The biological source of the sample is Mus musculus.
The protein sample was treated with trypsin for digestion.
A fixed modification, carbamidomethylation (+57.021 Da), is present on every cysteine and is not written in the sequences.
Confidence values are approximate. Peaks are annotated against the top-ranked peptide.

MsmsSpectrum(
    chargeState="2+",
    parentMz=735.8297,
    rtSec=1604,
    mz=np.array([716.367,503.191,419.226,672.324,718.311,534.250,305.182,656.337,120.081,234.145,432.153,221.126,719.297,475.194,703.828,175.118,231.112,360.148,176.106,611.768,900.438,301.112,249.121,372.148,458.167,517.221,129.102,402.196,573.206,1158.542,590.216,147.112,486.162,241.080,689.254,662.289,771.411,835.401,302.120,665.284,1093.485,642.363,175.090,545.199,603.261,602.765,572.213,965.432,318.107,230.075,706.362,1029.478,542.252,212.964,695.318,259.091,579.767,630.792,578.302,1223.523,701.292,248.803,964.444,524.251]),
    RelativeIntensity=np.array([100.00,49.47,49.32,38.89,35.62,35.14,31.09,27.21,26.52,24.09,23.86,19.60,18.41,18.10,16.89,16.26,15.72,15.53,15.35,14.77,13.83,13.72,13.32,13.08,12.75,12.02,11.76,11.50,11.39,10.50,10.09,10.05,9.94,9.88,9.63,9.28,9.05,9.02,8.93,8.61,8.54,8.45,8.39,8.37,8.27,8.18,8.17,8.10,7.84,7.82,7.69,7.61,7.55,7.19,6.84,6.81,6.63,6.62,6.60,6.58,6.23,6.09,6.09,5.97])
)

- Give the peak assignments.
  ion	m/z
imm F	120.081
y1	175.118
a2	221.126
b2-H2O	231.112
b2	249.121
b3-H2O	360.148
y4	578.302
y9-CH4SO^2+	579.767
y9-H2O^2+	602.765
y9-NH3^2+	603.261
y9^2+	611.768
y5-CH4SO	642.363
y10^2+	662.289
prec-CH4SO^2+	703.828
y5	706.362
y6	835.401
y7	964.444
y8	1093.485

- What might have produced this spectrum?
  FTEEEEQQM[Oxidation]KR [confident]

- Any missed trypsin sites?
  Cleavage did not occur after K10; the total is 1.

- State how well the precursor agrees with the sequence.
  Theoretical m/z = 735.8301, thus error = -0.6 ppm.